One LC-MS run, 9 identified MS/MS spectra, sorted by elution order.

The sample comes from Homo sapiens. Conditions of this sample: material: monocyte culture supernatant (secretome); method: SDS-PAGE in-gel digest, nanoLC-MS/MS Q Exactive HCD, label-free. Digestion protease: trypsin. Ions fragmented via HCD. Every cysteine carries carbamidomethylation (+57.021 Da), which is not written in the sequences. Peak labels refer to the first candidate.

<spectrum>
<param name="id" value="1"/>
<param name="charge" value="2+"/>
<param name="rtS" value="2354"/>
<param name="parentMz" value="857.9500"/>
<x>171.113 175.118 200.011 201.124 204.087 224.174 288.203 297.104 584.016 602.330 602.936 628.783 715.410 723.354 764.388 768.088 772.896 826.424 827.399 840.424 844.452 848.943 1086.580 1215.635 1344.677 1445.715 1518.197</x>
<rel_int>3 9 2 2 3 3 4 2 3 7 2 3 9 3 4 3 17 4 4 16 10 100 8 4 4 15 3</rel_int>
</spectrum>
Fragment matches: y1+ +R at 175.118, y2+ +L at 288.203, y5+ +ANE at 602.330, y6+ +L at 715.410, y7+ +E at 844.452, y9+ +NK at 1086.580, y10+ +E at 1215.635, y11+ +E at 1344.677, y12+ +T at 1445.715, y12++ at 723.354, y13++ +V at 772.896, b1+ +(+42.01)-K at 171.113, y13-NH3++ at 764.388, p-H2O++ at 848.943, internal-VT at 201.124
Best candidate: (+42.01)-KVTEENKELANELR
Assignment confidence: 99%
Formula: C72H123N21O27; Calculated monoisotopic mass: 1713.8897 Da; Backbone bonds with an ion: 10 of 13; From protein: Thrombospondin-1 (THBS1, P07996); Position in protein: 300-313; Protein's organism: Homo sapiens; Precursor neutral mass: 1713.885 Da

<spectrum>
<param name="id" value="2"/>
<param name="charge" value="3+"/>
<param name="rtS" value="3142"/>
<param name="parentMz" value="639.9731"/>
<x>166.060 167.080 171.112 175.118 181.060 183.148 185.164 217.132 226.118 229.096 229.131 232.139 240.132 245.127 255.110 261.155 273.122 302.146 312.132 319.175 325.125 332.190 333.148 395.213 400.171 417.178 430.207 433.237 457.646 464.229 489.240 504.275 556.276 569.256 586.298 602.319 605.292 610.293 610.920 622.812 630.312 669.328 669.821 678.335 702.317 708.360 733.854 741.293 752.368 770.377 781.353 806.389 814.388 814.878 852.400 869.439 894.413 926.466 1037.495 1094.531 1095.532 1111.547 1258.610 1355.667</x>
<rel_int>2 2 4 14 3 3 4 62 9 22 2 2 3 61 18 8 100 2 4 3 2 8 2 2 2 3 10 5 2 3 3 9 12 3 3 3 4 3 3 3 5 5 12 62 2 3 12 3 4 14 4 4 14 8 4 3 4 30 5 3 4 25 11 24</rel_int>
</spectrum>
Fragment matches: y2+ +NK at 261.155, y3+ +A at 332.190, y4+ +T at 433.237, y5+ +A at 504.275, y7+ +EH at 770.377, y8+ +V at 869.439, y9+ +G at 926.466, y11+ +GQ at 1111.547, y11++ at 556.276, y12+ +F at 1258.610, y13+ +P at 1355.667, y13++ at 678.335, y16++ +GSQ at 814.388, y7-H2O+ at 752.368, y10-NH3+ at 1037.495, y13-H2O++ at 669.328, y13-NH3++ at 669.821, y14-NH3++ at 733.854, b2-H2O+ at 273.122, b4-H2O+ at 417.178, internal-PF-CO at 217.132, internal-QP at 226.118, internal-PF at 245.127, internal-PFG at 302.146, internal-QPFG at 430.207, internal-PFGQGV at 586.298
Best candidate: (+42.01)-FTGSQPFGQGVEHATANK
Assignment confidence: 99%
Formula: C84H124N24O28; Calculated monoisotopic mass: 1916.9017 Da; Backbone bonds with an ion: 11 of 17; From protein: Thrombospondin-1 (THBS1, P07996); Position in protein: 624-641; Protein's organism: Homo sapiens; Precursor neutral mass: 1916.897 Da

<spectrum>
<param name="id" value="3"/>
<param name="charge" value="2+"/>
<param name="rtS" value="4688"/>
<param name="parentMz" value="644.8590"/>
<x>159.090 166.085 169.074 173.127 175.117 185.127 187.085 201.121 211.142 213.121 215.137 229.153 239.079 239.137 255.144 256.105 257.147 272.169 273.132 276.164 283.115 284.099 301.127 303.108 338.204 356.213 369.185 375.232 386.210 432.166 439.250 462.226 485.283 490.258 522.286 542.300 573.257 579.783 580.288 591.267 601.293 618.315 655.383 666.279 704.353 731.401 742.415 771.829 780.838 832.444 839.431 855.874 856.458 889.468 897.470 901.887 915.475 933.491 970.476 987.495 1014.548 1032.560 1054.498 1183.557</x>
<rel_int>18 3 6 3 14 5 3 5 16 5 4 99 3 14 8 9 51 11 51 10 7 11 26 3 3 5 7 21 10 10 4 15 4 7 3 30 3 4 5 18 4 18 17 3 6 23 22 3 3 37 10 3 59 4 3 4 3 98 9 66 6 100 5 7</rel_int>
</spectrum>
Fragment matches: y1+ +R at 175.117, y3+ +SI at 375.232, y4+ +D at 490.258, y5+ +Q at 618.315, y6+ +L at 731.401, y7+ +T at 832.444, y8+ +T at 933.491, y9+ +V at 1032.560, b2+ +(+42.01)-TI at 257.147, b3+ +V at 356.213, y5-NH3+ at 601.293, y8-H2O+ at 915.475, y9-H2O+ at 1014.548, b2-H2O+ at 239.137, b3-H2O+ at 338.204, b4-H2O+ at 439.250, a2+ at 229.153, internal-VT-CO at 173.127, internal-VT at 201.121, internal-TL at 215.137
Best candidate: (+42.01)-TIVTTLQDSIR
Assignment confidence: 99%
Formula: C55H97N15O20; Calculated monoisotopic mass: 1287.7034 Da; Backbone bonds with an ion: 8 of 10; From protein: Thrombospondin-1 (THBS1, P07996); Position in protein: 289-299; Protein's organism: Homo sapiens; Precursor neutral mass: 1287.703 Da

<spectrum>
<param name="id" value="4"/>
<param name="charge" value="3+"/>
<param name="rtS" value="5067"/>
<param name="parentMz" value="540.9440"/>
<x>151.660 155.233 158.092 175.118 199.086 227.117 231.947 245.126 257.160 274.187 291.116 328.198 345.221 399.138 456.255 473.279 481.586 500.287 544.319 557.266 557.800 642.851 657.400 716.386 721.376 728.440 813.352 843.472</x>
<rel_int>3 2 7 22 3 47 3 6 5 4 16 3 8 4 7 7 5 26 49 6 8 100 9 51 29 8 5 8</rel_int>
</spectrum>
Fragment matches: y1+ +R at 175.118, y2+ +V at 274.187, y3+ +A at 345.221, y4+ +Q at 473.279, y5+ +A at 544.319, y6+ +I at 657.400, y7+ +A at 728.440, y8+ +D at 843.472, y9++ +R at 500.287, y10++ +D at 557.800, y12++ +GI at 642.851, y13++ +F at 716.386, y1-NH3+ at 158.092, y2-NH3+ at 257.160, y3-NH3+ at 328.198, y4-NH3+ at 456.255
Best candidate: (+42.01)-M(+15.99)FGIDRDAIAQAVR
Assignment confidence: 99%
Formula: C69H113N21O22S; Calculated monoisotopic mass: 1619.8090 Da; Backbone bonds with an ion: 12 of 13; From protein: Transketolase (TKT, P29401); Position in protein: 604-617; Protein's organism: Homo sapiens; Precursor neutral mass: 1619.810 Da

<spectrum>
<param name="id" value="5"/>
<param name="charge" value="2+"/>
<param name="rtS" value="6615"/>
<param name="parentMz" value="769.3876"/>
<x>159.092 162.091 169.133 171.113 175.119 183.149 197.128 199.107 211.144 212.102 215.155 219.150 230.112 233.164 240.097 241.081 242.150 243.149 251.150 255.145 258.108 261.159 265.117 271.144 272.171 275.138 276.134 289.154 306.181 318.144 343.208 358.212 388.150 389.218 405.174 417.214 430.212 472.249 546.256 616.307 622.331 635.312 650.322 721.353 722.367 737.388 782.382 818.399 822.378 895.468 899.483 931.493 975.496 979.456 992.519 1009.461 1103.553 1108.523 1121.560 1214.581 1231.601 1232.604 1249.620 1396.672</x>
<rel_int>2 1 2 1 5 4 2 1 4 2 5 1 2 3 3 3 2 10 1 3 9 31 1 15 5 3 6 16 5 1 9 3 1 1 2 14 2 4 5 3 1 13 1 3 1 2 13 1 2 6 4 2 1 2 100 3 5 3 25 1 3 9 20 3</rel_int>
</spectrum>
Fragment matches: y1+ +R at 175.119, y2+ +P at 272.171, y3+ +A at 343.208, y4+ +E at 472.249, y5+ +Y at 635.312, y6+ +F at 782.382, y7+ +L at 895.468, y8+ +P at 992.519, y9+ +E at 1121.560, y10+ +Q at 1249.620, b2+ +(+42.01)-VF at 289.154, b3+ +Q at 417.214, b4+ +E at 546.256, y2-NH3+ at 255.145, y8-NH3+ at 975.496, y9-H2O+ at 1103.553, y10-H2O+ at 1231.601, y10-NH3+ at 1232.604, y10-H2O++ at 616.307, b2-H2O+ at 271.144, a2+ at 261.159, a3+ at 389.218, internal-PL-CO at 183.149, internal-PL at 211.144, internal-QE-CO at 230.112, internal-QE-H2O at 240.097, internal-QE at 258.108, internal-FQ at 276.134, internal-PLF at 358.212, internal-FQE at 405.174, internal-PLFYE at 650.322, internal-PLFYEA at 721.353
Best candidate: (+42.01)-VFQEPLFYEAPR
Assignment confidence: 99%
Formula: C74H104N16O20; Calculated monoisotopic mass: 1536.7613 Da; Backbone bonds with an ion: 10 of 11; From protein: Procathepsin L (CTSL, P07711); Position in protein: 105-116; Protein's organism: Homo sapiens; Precursor neutral mass: 1536.761 Da

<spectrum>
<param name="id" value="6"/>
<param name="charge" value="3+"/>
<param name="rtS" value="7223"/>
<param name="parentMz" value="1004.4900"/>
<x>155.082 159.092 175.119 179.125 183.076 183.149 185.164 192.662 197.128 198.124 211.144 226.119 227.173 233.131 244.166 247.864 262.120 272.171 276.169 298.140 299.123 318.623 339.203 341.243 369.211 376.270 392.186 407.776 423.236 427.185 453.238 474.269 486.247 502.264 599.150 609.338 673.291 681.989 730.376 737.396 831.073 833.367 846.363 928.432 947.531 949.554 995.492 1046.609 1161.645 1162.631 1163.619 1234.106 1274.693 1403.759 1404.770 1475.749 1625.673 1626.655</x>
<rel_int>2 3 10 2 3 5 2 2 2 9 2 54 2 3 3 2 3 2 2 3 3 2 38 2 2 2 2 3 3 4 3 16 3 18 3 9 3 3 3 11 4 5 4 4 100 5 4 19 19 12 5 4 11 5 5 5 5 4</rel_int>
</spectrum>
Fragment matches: y1+ +R at 175.119, y2+ +T at 276.169, y3+ +F at 423.236, y5+ +SV at 609.338, y6+ +Q at 737.396, y8+ +PI at 947.531, y8++ at 474.269, y9+ +V at 1046.609, y12+ +ELD at 1403.759, internal-PI-CO at 183.149, internal-VP at 197.128, internal-PI at 211.144, internal-PIQ at 339.203, internal-YID at 392.186, y12+ M+1 at 1404.770
Best candidate: (+42.01)-AQLYIDCEKMENAELDVPIQSVFTR
Assignment confidence: 90%
Formula: C131H207N33O44S2; Calculated monoisotopic mass: 3010.4416 Da; Backbone bonds with an ion: 8 of 24; From protein: Thrombospondin-1 (THBS1, P07996); Position in protein: 165-189; Protein's organism: Homo sapiens; Precursor neutral mass: 3010.448 Da

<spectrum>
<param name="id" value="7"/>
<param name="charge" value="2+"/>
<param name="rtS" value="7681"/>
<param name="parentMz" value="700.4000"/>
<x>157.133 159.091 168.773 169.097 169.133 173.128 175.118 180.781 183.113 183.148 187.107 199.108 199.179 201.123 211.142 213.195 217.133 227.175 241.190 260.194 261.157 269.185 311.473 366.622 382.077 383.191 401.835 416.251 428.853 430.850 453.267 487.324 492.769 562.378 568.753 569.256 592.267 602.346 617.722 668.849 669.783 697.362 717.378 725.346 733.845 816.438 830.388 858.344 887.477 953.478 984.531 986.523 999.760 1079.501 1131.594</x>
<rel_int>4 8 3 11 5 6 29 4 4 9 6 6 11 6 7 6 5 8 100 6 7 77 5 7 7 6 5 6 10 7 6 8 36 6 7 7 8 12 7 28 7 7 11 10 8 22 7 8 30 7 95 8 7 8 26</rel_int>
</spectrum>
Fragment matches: y2+ +LK at 260.194, y4+ +NL at 487.324, y5+ +D at 602.346, y6+ +D at 717.378, y7+ +V at 816.438, y8+ +A at 887.477, y9+ +P at 984.531, y9++ at 492.769, y10+ +F at 1131.594, b2+ +(+42.01)-LL at 269.185, b3+ +F at 416.251, a2+ at 241.190, internal-PA at 169.097, internal-LL-CO at 199.179, internal-LL at 227.175, internal-LF at 261.157, internal-PAVD at 383.191
Best candidate: (+42.01)-LLFPAVDDNLLK
Assignment confidence: 90%
Formula: C66H106N14O19; Calculated monoisotopic mass: 1398.7759 Da; Backbone bonds with an ion: 8 of 11; From protein: DNA topoisomerase 2-beta (TOP2B, Q02880); Position in protein: 837-848; Protein's organism: Homo sapiens; Precursor neutral mass: 1398.785 Da

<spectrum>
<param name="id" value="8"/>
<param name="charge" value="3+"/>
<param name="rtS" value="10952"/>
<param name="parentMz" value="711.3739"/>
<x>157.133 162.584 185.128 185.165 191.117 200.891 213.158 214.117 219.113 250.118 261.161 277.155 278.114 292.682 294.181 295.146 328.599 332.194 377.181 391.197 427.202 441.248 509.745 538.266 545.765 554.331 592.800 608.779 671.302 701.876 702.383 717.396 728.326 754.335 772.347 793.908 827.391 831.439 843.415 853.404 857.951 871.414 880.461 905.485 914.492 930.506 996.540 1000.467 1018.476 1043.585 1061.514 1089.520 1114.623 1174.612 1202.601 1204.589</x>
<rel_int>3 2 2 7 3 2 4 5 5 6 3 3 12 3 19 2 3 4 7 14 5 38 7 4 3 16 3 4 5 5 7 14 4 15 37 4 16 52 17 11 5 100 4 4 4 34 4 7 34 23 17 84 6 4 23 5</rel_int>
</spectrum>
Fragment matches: y2+ +FK at 294.181, y3+ +F at 441.248, y4+ +I at 554.331, y5+ +Y at 717.396, y6+ +N at 831.439, y7+ +V at 930.506, y8+ +L at 1043.585, y9+ +A at 1114.623, b5+ at 671.302, b6+ +T at 772.347, b7+ +V at 871.414, b8+ +F at 1018.476, b8++ at 509.745, b9+ +A at 1089.520, b10+ +L at 1202.601, y2-NH3+ at 277.155, b4-H2O+ at 538.266, b6-H2O+ at 754.335, b7-H2O+ at 853.404, b7-H2O++ at 427.202, b8-H2O+ at 1000.467, b10-H2O++ at 592.800, a7+ at 843.415, a10+ at 1174.612, internal-AL-CO at 157.133, internal-AL at 185.128, internal-LV-CO at 185.165, internal-FA-CO at 191.117, internal-LV at 213.158, internal-VN at 214.117, internal-FA at 219.113, internal-NY-CO at 250.118, internal-IF at 261.161, internal-NY at 278.114, internal-FF at 295.146, internal-FAL at 332.194, internal-VNY at 377.181, internal-NYI at 391.197
Best candidate: (+42.01)-ELDRDTVFALVNYIFFK
Assignment confidence: 99%
Formula: C102H150N22O28; Calculated monoisotopic mass: 2131.0990 Da; Backbone bonds with an ion: 11 of 16; From protein: Alpha-1-antitrypsin (SERPINA1, P01009); Position in protein: 199-215; Protein's organism: Homo sapiens; Precursor neutral mass: 2131.100 Da

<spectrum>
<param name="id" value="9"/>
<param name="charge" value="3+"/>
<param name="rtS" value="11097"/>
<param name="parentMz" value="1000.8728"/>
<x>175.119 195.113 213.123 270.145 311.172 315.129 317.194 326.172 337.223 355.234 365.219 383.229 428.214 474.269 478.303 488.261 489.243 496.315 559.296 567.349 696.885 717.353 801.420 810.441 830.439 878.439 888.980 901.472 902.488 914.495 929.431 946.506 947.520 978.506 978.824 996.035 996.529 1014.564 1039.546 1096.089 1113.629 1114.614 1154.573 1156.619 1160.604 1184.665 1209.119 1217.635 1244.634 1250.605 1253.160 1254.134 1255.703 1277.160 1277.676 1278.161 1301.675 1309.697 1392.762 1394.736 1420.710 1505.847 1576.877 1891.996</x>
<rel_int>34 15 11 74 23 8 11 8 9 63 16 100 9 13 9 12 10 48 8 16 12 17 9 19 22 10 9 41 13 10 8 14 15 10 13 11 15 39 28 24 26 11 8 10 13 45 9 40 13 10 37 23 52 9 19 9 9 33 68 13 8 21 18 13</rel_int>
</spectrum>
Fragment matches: y1+ +R at 175.119, y4+ +AID at 474.269, y6+ +NE at 717.353, y7+ +I at 830.439, y8+ +A at 901.472, y9+ +I at 1014.564, y10+ +V at 1113.629, y11+ +A at 1184.665, y12+ +A at 1255.703, y13+ +H at 1392.762, y13++ at 696.885, y14+ +L at 1505.847, y15+ +A at 1576.877, y17++ +EA at 888.980, y18+ +D at 1891.996, y18++ at 946.506, y19++ +V at 996.035, y20++ +S at 1039.546, y21++ +L at 1096.089, y22++ +E at 1160.604, y23++ +N at 1217.635, y24++ +A at 1253.160, y25++ +L at 1309.697, y27++ +GI at 1394.736, b2+ +(+42.01)-IG at 213.123, b3+ +G at 270.145, b4+ +I at 383.229, b5+ +L at 496.315, b6+ +A at 567.349, b8+ +NE at 810.441, y23-NH3++ at 1209.119, y24-NH3++ at 1244.634, b2-H2O+ at 195.113, b4-H2O+ at 365.219, b5-H2O+ at 478.303, a4+ at 355.234, internal-ANE at 315.129, internal-LANE at 428.214, y19++ M+1 at 996.529
Best candidate: (+42.01)-IGGILANELSVDEAALHAAVIAINEAIDR
Assignment confidence: 99%
Formula: C131H218N36O44; Calculated monoisotopic mass: 2999.5928 Da; Backbone bonds with an ion: 23 of 28; From protein: Ras GTPase-activating-like protein IQGAP1 (IQGAP1, P46940); Position in protein: 202-230; Protein's organism: Homo sapiens; Precursor neutral mass: 2999.597 Da